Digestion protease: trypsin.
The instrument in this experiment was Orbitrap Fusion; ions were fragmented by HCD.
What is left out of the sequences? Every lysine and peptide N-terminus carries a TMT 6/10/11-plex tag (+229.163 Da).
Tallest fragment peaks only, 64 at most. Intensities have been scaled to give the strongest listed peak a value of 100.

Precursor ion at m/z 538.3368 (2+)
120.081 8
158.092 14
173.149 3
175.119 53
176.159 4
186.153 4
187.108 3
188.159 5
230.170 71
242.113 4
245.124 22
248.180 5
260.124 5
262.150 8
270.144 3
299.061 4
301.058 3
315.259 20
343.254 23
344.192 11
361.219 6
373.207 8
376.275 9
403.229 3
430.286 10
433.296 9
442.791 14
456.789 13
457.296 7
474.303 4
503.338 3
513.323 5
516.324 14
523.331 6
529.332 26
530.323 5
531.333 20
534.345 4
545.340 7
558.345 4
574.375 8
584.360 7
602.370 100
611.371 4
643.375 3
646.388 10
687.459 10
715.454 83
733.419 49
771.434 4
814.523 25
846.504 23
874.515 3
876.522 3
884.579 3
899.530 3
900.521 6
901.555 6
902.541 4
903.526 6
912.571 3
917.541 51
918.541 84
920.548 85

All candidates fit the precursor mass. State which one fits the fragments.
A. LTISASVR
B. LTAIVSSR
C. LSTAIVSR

LSTAIVSR, listed as C.

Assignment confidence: secure
Explained peaks:
158.09: y1-17
175.12: y1
187.11: int(VS)
230.17: tag ion
242.11: int(STA-18)
245.12: y2-17
260.12: int(STA)
262.15: y2
315.26: a1
343.25: b1
344.19: y3-17
361.22: y3
373.21: int(STAI)
430.29: b2
474.30: y4
503.34: a3
513.32: b3-18
529.33: p-18^2
531.33: b3
545.34: y5
574.38: a4
584.36: b4-18
602.37: b4
646.39: y6
687.46: a5
715.45: b5
733.42: y7
814.52: b6
901.56: b7